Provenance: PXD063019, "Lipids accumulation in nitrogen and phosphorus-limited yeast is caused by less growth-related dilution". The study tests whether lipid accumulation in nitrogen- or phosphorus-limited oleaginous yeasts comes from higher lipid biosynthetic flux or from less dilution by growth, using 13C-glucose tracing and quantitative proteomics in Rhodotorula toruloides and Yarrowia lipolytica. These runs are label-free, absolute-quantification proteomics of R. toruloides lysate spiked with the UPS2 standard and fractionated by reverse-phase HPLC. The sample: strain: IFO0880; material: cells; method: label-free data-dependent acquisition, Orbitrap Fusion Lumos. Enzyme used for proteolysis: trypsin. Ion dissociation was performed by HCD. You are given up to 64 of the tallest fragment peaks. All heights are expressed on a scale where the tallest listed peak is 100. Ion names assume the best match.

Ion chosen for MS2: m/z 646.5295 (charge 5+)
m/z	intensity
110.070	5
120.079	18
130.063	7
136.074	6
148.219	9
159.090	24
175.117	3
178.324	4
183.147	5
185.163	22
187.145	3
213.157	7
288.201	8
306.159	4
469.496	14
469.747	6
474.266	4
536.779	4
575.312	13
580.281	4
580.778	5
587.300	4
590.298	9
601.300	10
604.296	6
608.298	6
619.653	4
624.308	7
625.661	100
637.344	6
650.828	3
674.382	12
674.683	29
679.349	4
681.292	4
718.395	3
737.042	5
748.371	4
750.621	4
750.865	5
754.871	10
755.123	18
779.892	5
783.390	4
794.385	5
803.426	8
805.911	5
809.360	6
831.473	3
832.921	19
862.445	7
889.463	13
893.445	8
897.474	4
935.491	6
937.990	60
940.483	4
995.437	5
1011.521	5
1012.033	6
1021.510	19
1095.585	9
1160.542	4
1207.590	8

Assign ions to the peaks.
  175.12 y1 +R
  288.20 y2 +I
  474.27 y4 +GE
  575.31 y5 +T
  674.38 y6 +V
  803.43 y7 +E
  940.48 y8 +H
  783.39 y14^2+
  832.92 y15^2+ +V
  889.46 y16^2+ +L
  937.99 y17^2+ +P
  625.66 y17^3+
  1011.52 y18^2+ +F
  674.68 y18^3+
  213.16 b2 +LV
  679.35 b6
  893.45 b8 +VD
  1021.51 b9 +Q
  1207.59 b10 +W
  604.30 b10^2+
  185.16 a2
  110.07 H immonium
  120.08 F immonium
  159.09 W immonium

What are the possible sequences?
#1 LVNNHTVDQWFPLVARPGEDHEVTGEIR [0.99]

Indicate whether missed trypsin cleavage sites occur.
Missed sites: 0.